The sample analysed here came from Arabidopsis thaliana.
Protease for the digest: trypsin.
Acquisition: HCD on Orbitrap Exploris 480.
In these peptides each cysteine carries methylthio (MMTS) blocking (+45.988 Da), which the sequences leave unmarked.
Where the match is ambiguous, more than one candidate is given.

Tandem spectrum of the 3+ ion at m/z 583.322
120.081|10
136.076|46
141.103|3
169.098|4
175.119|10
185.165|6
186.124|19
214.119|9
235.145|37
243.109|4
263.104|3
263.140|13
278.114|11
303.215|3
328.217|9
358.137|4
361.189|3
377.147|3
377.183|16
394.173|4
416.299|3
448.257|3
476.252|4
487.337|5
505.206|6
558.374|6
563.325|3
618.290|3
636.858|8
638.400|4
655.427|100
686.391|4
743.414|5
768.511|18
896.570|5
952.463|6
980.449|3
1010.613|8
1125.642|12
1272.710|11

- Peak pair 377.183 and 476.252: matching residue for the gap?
  The gap comes to 99.069. The residue that fits is valine (V), residue mass 99.068.

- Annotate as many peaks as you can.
  175.119 [y1] | 303.215 [y2] | 416.299 [y3] | 487.337 [y4] | 558.374 [y5] | 655.427 [y6] | 328.217 [y6^2] | 768.511 [y7] | 896.570 [y8] | 1010.613 [y9] | 1125.642 [y10] | 563.325 [y10^2] | 1272.710 [y11] | 636.858 [y11^2] | 686.391 [y12^2] | 743.414 [y13^2] | 263.140 [b2] | 377.183 [b3] | 476.252 [b4] | 980.449 [b8] | 638.400 [y6-NH3] | 235.145 [a2] | 448.257 [a4] | 141.103 [internal-PA-CO] | 169.098 [internal-PA] | 186.124 [internal-NV-CO] | 214.119 [internal-NV] | 243.109 [internal-NQ] | 263.104 [internal-FD] | 278.114 [internal-YN] | 358.137 [internal-DNQ] | 361.189 [internal-NVF] | 377.147 [internal-FDN] | 505.206 [internal-FDNQ] | 120.081 [imm. F] | 136.076 [imm. Y]

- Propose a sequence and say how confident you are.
  1) VYNVFDNQLPAALKR	confident, 99%